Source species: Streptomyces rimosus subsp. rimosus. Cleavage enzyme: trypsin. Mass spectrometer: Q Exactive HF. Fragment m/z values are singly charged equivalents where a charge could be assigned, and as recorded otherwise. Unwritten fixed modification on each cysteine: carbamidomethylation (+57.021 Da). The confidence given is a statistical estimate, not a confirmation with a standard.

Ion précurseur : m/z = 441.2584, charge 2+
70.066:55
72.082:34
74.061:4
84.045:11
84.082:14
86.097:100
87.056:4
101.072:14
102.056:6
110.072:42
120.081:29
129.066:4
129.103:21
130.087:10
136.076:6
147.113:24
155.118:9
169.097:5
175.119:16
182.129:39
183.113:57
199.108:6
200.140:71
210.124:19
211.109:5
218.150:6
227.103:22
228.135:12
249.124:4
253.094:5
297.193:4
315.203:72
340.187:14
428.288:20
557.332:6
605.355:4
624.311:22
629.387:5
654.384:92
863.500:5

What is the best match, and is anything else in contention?
#1 QVPELPAK [almost certain]

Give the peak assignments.
70.066 -> imm(P), 72.082 -> imm(V), 84.045 -> imm(E-H2O), 84.082 -> imm(K-NH3), 86.097 -> imm(L/I), 101.072 -> a1, 102.056 -> imm(E), 129.103 -> y1-H2O, 130.087 -> y1-NH3, 147.113 -> y1, 169.097 -> int. PA, 199.108 -> int. PE-CO, 200.140 -> a2, 210.124 -> b2-H2O, 211.109 -> b2-NH3, 218.150 -> y2, 227.103 -> int. PE, 228.135 -> b2, 297.193 -> a3, 315.203 -> y3, 340.187 -> int. PEL, 428.288 -> y4, 557.332 -> y5, 654.384 -> y6

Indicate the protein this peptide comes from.
Thermophilic serine proteinase (SRIMR7_31970, A0ABY3Z8Z8), residues 412 to 419.